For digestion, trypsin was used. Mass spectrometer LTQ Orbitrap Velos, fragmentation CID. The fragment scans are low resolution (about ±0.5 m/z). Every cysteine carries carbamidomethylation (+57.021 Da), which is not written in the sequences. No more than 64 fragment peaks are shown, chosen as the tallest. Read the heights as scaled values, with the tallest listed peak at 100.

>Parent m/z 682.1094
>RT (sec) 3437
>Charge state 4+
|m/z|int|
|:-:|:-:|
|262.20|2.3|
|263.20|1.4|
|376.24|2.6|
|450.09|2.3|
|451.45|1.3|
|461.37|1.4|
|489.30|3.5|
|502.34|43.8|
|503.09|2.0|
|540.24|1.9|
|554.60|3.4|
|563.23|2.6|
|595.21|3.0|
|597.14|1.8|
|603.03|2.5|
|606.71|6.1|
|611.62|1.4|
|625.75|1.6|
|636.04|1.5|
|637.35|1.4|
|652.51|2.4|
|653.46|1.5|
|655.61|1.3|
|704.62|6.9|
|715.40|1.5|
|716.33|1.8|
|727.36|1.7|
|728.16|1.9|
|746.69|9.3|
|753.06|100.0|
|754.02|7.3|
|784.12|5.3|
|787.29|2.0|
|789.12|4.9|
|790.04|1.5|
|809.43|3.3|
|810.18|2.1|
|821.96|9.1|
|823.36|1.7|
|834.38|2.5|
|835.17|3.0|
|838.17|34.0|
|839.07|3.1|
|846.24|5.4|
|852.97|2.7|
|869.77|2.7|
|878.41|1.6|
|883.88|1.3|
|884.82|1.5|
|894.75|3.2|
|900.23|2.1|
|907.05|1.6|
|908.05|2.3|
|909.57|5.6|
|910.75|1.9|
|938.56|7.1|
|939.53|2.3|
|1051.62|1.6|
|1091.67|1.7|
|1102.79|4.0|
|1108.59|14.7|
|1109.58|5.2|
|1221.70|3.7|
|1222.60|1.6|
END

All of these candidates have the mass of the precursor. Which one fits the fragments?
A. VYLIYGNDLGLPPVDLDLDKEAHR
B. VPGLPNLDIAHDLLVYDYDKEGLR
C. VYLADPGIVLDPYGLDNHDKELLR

Select A (VYLIYGNDLGLPPVDLDLDKEAHR).

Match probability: 99%
Annotation: y12^2 704.62 | y13^2 753.06 | y13^3 502.34 | y14^2 809.43 | y15^2 838.17 | y16^2 894.75 | y20^3 746.69 | y22^3 821.96 | b3 376.24 | b4 489.30 | b5 652.51 | b8 938.56 | b10 1108.59 | b11 1221.70 | b8 M+1 939.53 | b10 M+1 1109.58 | b11 M+1 1222.60